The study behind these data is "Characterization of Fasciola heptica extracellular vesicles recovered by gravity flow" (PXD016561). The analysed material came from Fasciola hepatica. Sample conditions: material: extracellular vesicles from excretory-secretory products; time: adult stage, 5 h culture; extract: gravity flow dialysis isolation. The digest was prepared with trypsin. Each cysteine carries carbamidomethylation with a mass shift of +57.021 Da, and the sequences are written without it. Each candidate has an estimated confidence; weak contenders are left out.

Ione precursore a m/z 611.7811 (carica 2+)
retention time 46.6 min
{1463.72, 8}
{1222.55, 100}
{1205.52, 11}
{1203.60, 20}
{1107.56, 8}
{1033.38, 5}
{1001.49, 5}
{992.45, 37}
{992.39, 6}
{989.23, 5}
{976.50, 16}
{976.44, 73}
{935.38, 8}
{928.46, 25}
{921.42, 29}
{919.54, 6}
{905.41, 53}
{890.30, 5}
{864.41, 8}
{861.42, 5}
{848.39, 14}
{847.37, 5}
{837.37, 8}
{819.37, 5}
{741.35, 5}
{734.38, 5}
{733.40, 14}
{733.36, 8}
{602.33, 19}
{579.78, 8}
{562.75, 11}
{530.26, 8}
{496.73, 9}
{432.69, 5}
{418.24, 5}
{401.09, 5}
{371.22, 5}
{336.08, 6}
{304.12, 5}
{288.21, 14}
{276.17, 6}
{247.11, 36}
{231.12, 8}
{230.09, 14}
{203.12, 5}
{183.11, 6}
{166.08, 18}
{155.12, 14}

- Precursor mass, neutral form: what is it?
  Subtract 1.00728 from the m/z and multiply the result by 2: 1221.548 Da.

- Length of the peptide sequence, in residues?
  The peptide is 11 residues long.

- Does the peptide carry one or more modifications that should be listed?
  Yes, it carries oxidation on M2.

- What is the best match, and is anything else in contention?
  * VM[+15.9949]AGDMGQEIR: 99%

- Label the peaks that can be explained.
  247.11: b(2); 288.21: y(2); 579.78: parent-CH4SO^2; 602.33: y(5); 733.36: y(6); 848.39: y(7); 905.41: y(8); 976.44: y(9); 1222.55: parent